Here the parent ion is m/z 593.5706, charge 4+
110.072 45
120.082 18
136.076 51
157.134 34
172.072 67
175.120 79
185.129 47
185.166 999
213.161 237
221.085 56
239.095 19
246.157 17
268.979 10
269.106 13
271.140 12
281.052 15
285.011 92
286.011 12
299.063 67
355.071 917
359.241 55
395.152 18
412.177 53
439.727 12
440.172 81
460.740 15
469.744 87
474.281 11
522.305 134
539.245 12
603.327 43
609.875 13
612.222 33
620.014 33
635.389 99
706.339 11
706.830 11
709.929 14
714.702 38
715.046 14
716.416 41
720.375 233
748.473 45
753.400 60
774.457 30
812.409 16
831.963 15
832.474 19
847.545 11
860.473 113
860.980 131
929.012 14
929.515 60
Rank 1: LVGNMHGDETVSRQVLIYLAR
Certainty: 0.99
Mods: none | Chemical formula: C103H171N31O31S | Precursor mass error: +2.3 ppm | Matched intensity: 61% | Source protein: Carboxypeptidase D (CPD, O75976) | Residues: 134-154 | Species: Homo sapiens | Observed mass: 2370.253 Da
Labelled peaks: 110.072 imm(H); 136.076 imm(Y); 157.134 int LA-CO; 172.072 int GN; 175.120 y1; 185.129 int LA; 185.166 a2; 213.161 b2; 246.157 y2; 269.106 int MH; 271.140 int VGN; 359.241 y3; 440.172 int GNMH; 522.305 y4; 609.875 y10²⁺; 635.389 y5; 709.929 y12²⁺; 720.375 y19³⁺; 748.473 y6; 753.400 y20³⁺; 774.457 y13²⁺; 812.409 b15²⁺; 831.963 y14²⁺; 847.545 y7; 860.473 y15²⁺; 860.980 y15²⁺ M+1; 929.012 y16²⁺

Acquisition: organism=Homo sapiens. The sample was digested using trypsin. Fragmentation mode: HCD.